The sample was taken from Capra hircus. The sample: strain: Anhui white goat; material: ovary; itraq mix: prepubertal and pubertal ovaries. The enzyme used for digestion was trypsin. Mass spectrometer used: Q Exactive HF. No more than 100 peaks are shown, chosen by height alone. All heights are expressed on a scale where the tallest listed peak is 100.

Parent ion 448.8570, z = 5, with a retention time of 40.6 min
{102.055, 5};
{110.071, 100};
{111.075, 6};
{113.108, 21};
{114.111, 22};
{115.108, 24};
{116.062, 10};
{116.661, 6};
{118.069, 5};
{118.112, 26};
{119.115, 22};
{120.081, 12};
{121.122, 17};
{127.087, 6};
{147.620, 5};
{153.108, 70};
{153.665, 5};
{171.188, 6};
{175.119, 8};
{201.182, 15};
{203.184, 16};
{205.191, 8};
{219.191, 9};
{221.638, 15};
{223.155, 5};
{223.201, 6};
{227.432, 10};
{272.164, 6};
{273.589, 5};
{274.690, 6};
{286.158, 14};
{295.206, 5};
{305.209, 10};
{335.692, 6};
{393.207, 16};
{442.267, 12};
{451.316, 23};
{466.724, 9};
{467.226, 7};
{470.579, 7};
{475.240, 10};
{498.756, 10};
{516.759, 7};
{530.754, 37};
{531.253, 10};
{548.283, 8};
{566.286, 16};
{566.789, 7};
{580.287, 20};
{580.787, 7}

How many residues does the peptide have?
A total of 14 residues.

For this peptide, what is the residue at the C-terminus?
Lysine (K)

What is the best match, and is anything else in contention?
(itraq8)-HEVDM(ox)QVLHLLGPK(itraq8)
Conf.: confident, 99%

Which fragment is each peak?
451.316: y1, 274.690: y2^2+, 442.267: b1, 221.638: b1^2+, 286.158: b2^2+, 335.692: b3^2+, 393.207: b4^2+, 466.724: b5^2+, 530.754: b6^2+, 580.287: b7^2+, 470.579: b9^3+, 102.055: immonium E, 110.071: immonium H, 305.209: cleaved tag, 113.108: reporter ion, 114.111: reporter ion, 115.108: reporter ion, 118.112: reporter ion, 119.115: reporter ion, 121.122: reporter ion, 111.075: immonium H 13C, 467.226: b5^2+ 13C, 531.253: b6^2+ 13C, 580.787: b7^2+ 13C

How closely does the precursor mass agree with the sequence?
Computed m/z 448.8594, giving -5.4 ppm error.

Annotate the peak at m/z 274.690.
m/z 274.690: y2^2+, the last 2 residues (PK), charge 2+.